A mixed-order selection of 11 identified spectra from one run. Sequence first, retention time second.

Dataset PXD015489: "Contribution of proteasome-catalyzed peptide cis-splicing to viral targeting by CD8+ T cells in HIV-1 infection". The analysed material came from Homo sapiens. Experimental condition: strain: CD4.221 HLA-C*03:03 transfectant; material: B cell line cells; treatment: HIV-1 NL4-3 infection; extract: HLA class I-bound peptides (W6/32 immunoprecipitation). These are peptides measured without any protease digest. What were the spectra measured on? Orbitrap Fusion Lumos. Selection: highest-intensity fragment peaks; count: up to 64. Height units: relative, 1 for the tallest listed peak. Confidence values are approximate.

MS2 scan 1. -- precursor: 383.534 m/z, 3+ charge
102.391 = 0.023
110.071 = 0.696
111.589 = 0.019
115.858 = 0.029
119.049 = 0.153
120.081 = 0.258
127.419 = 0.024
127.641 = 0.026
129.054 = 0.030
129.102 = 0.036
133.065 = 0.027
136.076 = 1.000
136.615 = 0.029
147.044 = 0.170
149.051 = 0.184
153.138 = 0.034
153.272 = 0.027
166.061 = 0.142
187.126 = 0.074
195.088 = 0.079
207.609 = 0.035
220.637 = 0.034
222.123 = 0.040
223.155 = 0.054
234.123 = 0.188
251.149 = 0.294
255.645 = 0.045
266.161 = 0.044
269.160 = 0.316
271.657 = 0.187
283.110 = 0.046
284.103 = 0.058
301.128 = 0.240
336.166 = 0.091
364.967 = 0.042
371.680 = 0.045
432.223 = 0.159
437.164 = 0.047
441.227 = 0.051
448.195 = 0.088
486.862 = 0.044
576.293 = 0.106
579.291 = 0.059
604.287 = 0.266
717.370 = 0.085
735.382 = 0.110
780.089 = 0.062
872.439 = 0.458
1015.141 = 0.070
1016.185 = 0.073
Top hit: YIHGVFYHL (secure, 99%)
Peak assignments:
269.16,y2
432.22,y3
579.29,y4
735.38,y6
872.44,y7
207.61,b3²⁺
717.37,b6
251.15,y2-H2O
195.09,int(HG)
301.13,int(YH)
448.20,int(FYH)
110.07,imm. H
120.08,imm. F
136.08,imm. Y
Recorded at 77.3 min

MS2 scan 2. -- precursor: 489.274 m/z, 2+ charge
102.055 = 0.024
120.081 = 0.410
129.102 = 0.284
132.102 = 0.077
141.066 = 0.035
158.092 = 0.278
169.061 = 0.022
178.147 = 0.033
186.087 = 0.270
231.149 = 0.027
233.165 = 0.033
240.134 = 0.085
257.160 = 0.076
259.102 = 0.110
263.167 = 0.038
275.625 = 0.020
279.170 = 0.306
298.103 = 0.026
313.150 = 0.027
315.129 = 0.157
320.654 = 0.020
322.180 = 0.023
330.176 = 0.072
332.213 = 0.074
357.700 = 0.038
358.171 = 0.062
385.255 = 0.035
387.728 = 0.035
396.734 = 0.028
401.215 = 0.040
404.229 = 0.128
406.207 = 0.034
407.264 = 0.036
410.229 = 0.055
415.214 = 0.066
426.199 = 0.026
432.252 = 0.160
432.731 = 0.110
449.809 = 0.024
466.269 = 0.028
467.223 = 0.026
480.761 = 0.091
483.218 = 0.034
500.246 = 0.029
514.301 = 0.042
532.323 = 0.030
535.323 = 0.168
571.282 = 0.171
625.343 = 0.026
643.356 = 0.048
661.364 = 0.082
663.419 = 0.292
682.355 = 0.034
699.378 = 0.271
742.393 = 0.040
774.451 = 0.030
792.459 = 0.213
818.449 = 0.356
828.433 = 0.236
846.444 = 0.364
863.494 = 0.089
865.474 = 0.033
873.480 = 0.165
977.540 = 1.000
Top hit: NAEKGAKFL (secure, 99%)
Peak assignments:
132.10,y1
279.17,y2
407.26,y3
535.32,y5
663.42,y6
332.21,y6²⁺
792.46,y7
396.73,y7²⁺
863.49,y8
432.25,y8²⁺
186.09,b2
315.13,b3
500.25,b5
571.28,b6
699.38,b7
846.44,b8
774.45,y7-H2O
387.73,y7-H2O²⁺
169.06,b2-NH3
298.10,b3-NH3
426.20,b4-NH3
483.22,b5-NH3
682.36,b7-NH3
828.43,b8-H2O
415.21,b8-NH3²⁺
158.09,a2
818.45,a8
480.76,precursor-NH3²⁺
977.54,precursor
257.16,int(KGA)
385.26,int(KGAK)
404.23,int(GAKF)
102.06,imm. E
120.08,imm. F
Recorded at 38.3 min

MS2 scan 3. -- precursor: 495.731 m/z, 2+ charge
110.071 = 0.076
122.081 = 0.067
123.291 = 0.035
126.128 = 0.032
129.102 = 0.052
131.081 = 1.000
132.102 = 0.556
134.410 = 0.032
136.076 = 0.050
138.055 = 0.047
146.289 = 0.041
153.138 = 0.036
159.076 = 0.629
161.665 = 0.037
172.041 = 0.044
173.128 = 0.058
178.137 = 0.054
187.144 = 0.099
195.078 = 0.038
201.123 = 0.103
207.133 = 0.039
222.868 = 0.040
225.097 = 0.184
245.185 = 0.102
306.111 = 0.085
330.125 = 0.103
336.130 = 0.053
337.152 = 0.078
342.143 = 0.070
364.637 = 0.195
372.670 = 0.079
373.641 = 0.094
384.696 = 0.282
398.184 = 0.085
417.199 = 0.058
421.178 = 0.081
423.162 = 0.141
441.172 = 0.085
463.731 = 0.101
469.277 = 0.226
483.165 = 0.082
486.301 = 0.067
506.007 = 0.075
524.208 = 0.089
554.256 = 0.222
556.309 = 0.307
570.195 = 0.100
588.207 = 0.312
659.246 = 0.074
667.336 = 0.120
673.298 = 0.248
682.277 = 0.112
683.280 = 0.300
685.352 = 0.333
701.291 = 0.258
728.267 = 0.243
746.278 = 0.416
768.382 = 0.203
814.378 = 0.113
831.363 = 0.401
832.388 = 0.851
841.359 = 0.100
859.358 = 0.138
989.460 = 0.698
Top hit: SAM(ox)ESHSLL (secure, 99%)
Peak assignments:
132.10,y1
245.19,y2
469.28,y4
556.31,y5
685.35,y6
832.39,y7
159.08,b2
306.11,b3
659.25,b6
330.13,b6²⁺
746.28,b7
373.64,b7²⁺
859.36,b8
667.34,y6-H2O
814.38,y7-H2O
682.28,b7-CH4SO
728.27,b7-H2O
364.64,b7-H2O²⁺
421.18,b8-H2O²⁺
131.08,a2
831.36,a8
463.73,precursor-CH4SO²⁺
173.13,int(SL-CO)
201.12,int(SL)
225.10,int(SH)
441.17,int(ESHS)
110.07,imm. H
Recorded at 42.6 min

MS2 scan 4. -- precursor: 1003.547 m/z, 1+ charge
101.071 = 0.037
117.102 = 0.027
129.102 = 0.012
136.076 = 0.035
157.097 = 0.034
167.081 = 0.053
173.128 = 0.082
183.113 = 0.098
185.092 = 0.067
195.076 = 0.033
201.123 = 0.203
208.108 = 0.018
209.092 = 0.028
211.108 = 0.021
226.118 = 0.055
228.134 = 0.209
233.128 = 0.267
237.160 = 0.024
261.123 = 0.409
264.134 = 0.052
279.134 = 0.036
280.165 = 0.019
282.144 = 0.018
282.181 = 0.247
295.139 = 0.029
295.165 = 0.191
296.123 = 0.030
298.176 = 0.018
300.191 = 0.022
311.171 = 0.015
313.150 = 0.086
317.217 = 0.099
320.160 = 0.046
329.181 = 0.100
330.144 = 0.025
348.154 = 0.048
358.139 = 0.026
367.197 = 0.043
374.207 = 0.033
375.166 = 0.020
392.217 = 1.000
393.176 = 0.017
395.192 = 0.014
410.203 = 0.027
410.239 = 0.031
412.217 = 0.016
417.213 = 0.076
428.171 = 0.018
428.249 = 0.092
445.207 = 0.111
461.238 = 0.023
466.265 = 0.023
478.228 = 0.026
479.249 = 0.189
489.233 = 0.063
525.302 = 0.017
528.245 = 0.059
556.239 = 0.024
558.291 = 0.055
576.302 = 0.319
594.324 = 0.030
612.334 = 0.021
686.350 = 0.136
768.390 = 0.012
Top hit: VTVQPSPYL (secure, 99%)
Peak assignments:
295.17,y2
392.22,y3
479.25,y4
576.30,y5
201.12,b2
300.19,b3
428.25,b4
525.30,b5
612.33,b6
374.21,y3-H2O
461.24,y4-H2O
558.29,y5-H2O
686.35,y6-H2O
410.24,b4-H2O
594.32,b6-H2O
173.13,a2
157.10,int(PS-CO)
167.08,int(PS-H2O)
185.09,int(PS)
226.12,int(QP)
228.13,int(VQ)
233.13,int(PY-CO)
261.12,int(PY)
264.13,int(PSP-H2O)
282.14,int(PSP)
295.14,int(QPS-H2O)
311.17,int(TVQ-H2O)
313.15,int(QPS)
329.18,int(TVQ)
330.14,int(SPY-H2O)
348.15,int(SPY)
410.20,int(QPSP)
412.22,int(VQPS)
445.21,int(PSPY)
101.07,imm. Q
136.08,imm. Y
Recorded at 82.0 min

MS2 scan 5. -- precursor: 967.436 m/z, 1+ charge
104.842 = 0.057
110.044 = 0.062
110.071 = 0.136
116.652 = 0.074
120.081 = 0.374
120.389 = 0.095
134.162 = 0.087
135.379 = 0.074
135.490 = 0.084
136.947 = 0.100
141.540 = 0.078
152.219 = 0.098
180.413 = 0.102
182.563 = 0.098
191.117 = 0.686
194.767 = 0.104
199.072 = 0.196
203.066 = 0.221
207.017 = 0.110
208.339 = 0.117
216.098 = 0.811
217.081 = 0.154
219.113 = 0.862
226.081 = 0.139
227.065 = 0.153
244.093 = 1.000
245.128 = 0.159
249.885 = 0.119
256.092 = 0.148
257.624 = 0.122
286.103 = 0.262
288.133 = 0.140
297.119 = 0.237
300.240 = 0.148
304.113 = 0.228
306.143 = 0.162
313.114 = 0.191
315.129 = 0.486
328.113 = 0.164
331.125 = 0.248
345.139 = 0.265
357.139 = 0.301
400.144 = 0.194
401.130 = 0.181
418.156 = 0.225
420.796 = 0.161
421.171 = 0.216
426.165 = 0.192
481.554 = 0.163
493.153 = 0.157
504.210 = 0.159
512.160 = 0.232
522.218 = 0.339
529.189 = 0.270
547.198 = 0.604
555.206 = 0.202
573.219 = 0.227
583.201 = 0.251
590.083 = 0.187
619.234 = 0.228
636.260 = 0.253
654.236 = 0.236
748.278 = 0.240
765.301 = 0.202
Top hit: FASDTNEAL (secure, 99%)
Peak assignments:
219.11,b2
306.14,b3
421.17,b4
522.22,b5
636.26,b6
765.30,b7
504.21,b5-H2O
619.23,b6-NH3
748.28,b7-NH3
191.12,a2
286.10,int(SDT-H2O)
297.12,int(NEA-H2O)
304.11,int(SDT)
313.11,int(DTN-H2O)
315.13,int(NEA)
331.13,int(DTN)
345.14,int(TNE)
418.16,int(SDTN)
120.08,imm. F
Recorded at 60.5 min

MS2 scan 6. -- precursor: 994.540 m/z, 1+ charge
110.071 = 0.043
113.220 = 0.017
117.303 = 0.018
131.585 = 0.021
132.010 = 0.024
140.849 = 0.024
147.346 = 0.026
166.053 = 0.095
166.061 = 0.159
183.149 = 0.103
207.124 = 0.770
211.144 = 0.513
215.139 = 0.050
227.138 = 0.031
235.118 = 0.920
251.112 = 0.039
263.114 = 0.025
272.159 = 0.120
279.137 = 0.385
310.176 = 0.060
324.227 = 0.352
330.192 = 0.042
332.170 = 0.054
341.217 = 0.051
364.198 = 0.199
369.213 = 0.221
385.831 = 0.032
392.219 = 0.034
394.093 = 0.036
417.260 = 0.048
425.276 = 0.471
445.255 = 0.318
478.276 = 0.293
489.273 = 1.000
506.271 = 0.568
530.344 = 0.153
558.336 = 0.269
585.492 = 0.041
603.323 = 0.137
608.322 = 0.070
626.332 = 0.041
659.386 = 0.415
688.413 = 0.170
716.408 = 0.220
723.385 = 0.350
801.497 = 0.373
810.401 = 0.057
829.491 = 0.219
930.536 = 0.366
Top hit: SAIPHPLIM(ox) (secure, 99%)
Peak assignments:
166.05,y1
279.14,y2
392.22,y3
489.27,y4
626.33,y5
723.39,y6
272.16,b3
369.21,b4
506.27,b5
603.32,b6
716.41,b7
829.49,b8
215.14,y2-CH4SO
425.28,y4-CH4SO
659.39,y6-CH4SO
341.22,a4
478.28,a5
688.41,a7
801.50,a8
930.54,precursor-CH4SO
324.23,int(PLI)
332.17,int(PHP)
445.26,int(IPHP)
558.34,int(PHPLI)
110.07,imm. H
Recorded at 64.8 min

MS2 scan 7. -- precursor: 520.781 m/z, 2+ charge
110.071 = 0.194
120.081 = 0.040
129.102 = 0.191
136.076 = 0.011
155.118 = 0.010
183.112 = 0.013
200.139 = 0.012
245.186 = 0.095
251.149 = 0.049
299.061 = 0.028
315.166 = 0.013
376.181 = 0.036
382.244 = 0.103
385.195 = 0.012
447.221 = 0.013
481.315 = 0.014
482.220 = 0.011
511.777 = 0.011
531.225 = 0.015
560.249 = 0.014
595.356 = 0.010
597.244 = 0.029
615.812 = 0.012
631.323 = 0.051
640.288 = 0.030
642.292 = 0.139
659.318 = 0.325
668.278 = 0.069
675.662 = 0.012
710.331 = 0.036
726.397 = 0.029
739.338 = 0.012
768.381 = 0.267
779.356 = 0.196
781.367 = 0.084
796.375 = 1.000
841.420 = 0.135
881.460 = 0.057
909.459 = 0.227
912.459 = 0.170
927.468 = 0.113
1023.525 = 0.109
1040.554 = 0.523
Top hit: KADMNVHLL (secure, 99%)
Peak assignments:
245.19,y2
382.24,y3
481.32,y4
595.36,y5
726.40,y6
841.42,y7
912.46,y8
200.14,b2
315.17,b3
560.25,b5
659.32,b6
796.38,b7
909.46,b8
183.11,b2-NH3
642.29,b6-NH3
779.36,b7-NH3
631.32,a6
768.38,a7
881.46,a8
511.78,precursor-H2O²⁺
1040.55,precursor
251.15,int(HL)
482.22,int(MNVH)
110.07,imm. H
Recorded at 59.9 min

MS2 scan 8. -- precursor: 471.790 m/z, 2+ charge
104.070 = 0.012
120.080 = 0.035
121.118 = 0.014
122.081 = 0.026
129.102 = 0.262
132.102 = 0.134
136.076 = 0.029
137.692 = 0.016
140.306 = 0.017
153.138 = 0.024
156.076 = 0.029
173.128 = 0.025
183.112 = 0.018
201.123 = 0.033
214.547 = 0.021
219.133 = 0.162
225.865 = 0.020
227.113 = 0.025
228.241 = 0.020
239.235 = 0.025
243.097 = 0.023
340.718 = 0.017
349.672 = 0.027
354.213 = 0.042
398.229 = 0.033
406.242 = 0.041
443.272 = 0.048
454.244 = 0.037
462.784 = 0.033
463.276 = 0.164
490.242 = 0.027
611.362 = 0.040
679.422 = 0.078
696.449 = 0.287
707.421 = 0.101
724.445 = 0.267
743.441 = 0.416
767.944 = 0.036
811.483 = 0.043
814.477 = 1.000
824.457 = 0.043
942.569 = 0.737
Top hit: KASRPALSL (secure, 99%)
Peak assignments:
132.10,y1
219.13,y2
743.44,y7
814.48,y8
443.27,b4
611.36,b6
724.45,b7
811.48,b8
406.24,b8²⁺
201.12,y2-H2O
183.11,b2-NH3
707.42,b7-NH3
354.21,b7-NH3²⁺
696.45,a7
462.78,precursor-H2O²⁺
463.28,precursor-NH3²⁺
942.57,precursor
Recorded at 44.6 min

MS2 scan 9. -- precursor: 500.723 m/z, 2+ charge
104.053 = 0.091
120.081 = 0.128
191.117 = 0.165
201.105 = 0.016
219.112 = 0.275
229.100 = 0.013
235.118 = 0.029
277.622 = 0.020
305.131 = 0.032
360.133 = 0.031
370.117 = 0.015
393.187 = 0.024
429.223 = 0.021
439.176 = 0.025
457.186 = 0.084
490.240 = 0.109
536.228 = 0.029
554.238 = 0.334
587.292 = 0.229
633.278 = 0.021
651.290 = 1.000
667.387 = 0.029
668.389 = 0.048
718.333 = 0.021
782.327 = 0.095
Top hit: FAMPPPHGM(ox) (secure, 99%)
Peak assignments:
360.13,y3
457.19,y4
554.24,y5
277.62,y5²⁺
651.29,y6
782.33,y7
219.11,b2
393.19,y4-CH4SO
439.18,y4-H2O
490.24,y5-CH4SO
587.29,y6-CH4SO
718.33,y7-CH4SO
191.12,a2
201.11,int(MP-CO)
229.10,int(MP)
235.12,int(PH)
429.22,int(PPPH)
104.05,imm. M
120.08,imm. F
Recorded at 47.9 min

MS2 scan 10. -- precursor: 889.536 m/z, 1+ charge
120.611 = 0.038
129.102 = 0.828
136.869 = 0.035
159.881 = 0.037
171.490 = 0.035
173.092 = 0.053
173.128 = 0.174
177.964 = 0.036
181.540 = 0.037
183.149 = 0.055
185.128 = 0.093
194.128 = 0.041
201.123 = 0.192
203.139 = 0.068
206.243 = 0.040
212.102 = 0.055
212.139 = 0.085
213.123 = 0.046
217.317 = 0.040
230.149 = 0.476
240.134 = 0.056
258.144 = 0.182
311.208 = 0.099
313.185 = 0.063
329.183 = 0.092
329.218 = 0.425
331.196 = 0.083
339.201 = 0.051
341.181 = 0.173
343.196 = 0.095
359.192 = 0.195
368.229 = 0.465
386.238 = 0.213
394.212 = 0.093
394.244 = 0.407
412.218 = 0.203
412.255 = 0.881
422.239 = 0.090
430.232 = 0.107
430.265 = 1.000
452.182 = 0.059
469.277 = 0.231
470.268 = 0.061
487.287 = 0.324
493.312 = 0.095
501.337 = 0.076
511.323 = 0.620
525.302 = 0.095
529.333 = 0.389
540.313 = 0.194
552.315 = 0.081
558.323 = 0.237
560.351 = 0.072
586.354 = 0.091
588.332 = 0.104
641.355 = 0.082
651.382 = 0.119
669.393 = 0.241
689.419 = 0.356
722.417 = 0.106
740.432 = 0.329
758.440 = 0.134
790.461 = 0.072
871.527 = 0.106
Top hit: VTKTVGTAL (secure, 99%)
Peak assignments:
203.14,y2
689.42,y7
790.46,y8
201.12,b2
329.22,b3
430.27,b4
529.33,b5
586.35,b6
758.44,b8
185.13,y2-H2O
343.20,y4-H2O
412.26,b4-H2O
511.32,b5-H2O
669.39,b7-H2O
740.43,b8-H2O
173.13,a2
501.34,a5
871.53,precursor-H2O
173.09,int(TA)
212.14,int(TK-H2O)
230.15,int(TK)
240.13,int(TVG-H2O)
258.14,int(TVG)
313.19,int(TKT-H2O)
329.18,int(VGTA)
331.20,int(TKT)
359.19,int(TVGT)
386.24,int(KTVG)
Recorded at 38.9 min

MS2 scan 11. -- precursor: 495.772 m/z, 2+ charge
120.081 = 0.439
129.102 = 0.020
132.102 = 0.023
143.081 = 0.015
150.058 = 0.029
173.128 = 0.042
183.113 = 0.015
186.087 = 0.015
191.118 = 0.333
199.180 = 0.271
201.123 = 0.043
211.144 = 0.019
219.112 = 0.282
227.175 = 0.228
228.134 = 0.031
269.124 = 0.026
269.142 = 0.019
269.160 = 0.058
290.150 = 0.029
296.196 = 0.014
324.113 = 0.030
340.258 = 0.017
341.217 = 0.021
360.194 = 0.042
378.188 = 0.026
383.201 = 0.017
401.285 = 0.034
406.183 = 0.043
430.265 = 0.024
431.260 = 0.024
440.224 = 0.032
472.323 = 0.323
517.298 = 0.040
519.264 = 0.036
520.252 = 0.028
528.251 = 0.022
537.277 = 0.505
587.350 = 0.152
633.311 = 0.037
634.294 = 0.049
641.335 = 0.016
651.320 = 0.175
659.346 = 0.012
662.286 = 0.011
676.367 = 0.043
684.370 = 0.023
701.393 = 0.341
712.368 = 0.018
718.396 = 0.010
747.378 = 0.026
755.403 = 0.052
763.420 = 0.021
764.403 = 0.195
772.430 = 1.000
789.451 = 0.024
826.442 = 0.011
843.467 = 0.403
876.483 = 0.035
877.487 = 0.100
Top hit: FAANDARLL (secure, 99%)
Peak assignments:
132.10,y1
401.29,y3
472.32,y4
587.35,y5
701.39,y6
772.43,y7
843.47,y8
219.11,b2
290.15,b3
227.18,y2-H2O
684.37,y6-NH3
755.40,y7-NH3
826.44,y8-NH3
191.12,a2
143.08,int(AA)
186.09,int(AN)
120.08,imm. F
Recorded at 68.3 min